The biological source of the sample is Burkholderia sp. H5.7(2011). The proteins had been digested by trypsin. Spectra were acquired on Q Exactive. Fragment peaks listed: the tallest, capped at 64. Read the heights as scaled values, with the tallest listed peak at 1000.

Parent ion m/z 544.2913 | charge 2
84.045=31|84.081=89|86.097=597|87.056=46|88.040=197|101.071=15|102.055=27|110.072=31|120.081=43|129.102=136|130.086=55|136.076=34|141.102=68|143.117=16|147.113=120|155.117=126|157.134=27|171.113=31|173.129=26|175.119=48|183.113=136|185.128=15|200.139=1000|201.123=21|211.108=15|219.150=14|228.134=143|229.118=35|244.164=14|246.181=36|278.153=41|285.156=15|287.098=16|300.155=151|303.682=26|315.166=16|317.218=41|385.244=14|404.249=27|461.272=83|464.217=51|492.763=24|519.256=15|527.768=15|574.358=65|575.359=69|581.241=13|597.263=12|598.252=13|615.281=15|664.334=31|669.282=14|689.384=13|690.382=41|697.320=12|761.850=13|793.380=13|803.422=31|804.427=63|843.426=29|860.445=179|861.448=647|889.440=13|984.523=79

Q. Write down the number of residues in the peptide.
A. 11 residues long.

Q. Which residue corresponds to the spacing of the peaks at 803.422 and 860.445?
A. It works out to 57.023, which fits glycine (G) (residue mass 57.021).

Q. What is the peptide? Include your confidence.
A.
1. NIGNDLGSAVK (prob. 99%)

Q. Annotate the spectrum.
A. 147.113 y1; 246.181 y2; 317.218 y3; 404.249 y4; 461.272 y5; 574.358 y6; 689.384 y7; 803.422 y8; 860.445 y9; 228.134 b2; 285.156 b3; 129.102 y1-18; 130.086 y1-17; 843.426 y9-17; 211.108 b2-17; 87.056 a1; 200.139 a2; 143.117 internal-IG-28; 171.113 internal-IG; 201.123 internal-DL-28; 229.118 internal-DL; 287.098 internal-GND; 315.166 internal-GSAV; 84.081 imm. K-17; 86.097 imm. L/I; 88.040 imm. D

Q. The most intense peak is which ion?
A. m/z 200.139 is assigned as a2, that is, the first 2 residues (NI), charge 1+, minus CO.

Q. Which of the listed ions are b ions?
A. b2 and b3.

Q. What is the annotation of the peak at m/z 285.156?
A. m/z 285.156 corresponds to b3, i.e. the first 3 residues (NIG), charge 1+.

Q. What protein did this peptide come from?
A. Sec-independent protein translocase protein TatA (tatA, A0AA88Z7V6, Burkholderia cepacia), residues 27 to 37; the same sequence is also encoded elsewhere (other genes: 1).